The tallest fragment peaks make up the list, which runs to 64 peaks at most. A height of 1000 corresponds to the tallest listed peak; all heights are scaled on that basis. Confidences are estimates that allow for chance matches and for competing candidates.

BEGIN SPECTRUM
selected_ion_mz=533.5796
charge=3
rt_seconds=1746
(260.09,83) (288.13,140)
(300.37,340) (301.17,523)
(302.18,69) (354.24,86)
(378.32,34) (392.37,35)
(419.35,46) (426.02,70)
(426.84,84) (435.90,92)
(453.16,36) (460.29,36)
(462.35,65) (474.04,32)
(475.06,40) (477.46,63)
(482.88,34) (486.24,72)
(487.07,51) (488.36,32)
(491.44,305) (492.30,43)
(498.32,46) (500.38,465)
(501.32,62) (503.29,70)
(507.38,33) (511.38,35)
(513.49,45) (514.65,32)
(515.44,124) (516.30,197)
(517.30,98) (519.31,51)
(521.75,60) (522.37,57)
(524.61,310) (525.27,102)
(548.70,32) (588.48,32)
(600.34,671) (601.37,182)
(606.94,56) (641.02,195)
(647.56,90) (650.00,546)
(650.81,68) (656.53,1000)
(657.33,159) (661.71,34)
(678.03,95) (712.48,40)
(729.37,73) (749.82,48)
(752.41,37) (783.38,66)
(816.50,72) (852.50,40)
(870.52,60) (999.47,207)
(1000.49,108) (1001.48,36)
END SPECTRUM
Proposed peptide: TWVHQMSEPSDPGK
ID confidence: secure, 99%
PTMs: none
Elemental formula: C69H103N19O23S
Calculated monoisotopic mass: 1597.7195 Da
Error: -1.6 ppm
Cleavages seen: 7 of 13
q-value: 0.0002
Residues whose order the peaks leave open: T1-W2, H4-M6, S10-D11, P12-K14
Interpreted peaks:
260.09 → a_2
288.13 → b_2
301.17 → y_3
426.84 → b_7-H2O 2+
435.90 → b_7 2+
486.24 → y_5-NH3
491.44 → b_8-H2O 2+
500.38 → b_8 2+
503.29 → y_5
600.34 → y_6
601.37 → y_6 M+1
606.94 → y_11 2+
641.02 → b_11-H2O 2+
647.56 → y_12-H2O 2+
650.00 → b_11 2+
656.53 → y_12 2+
729.37 → y_7
783.38 → b_6
816.50 → y_8
870.52 → b_7
999.47 → b_8
1000.49 → b_8 M+1

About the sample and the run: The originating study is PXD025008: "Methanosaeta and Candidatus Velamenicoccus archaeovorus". Sample details: run type: fraction series; organism: Methanosaeta and Candidatus Velamenicoccus archaeovorus (enrichment culture); material: cells; medium: methanogenic medium with limonene as carbon source; extract: 10 000 S pellet (10kS cells); fraction: gel slice 01. The proteins had been digested by trypsin. Mass spectrometer: LTQ Orbitrap Velos. Fragmentation method: CID. Fragment masses are of low resolution, good to about 0.5 m/z.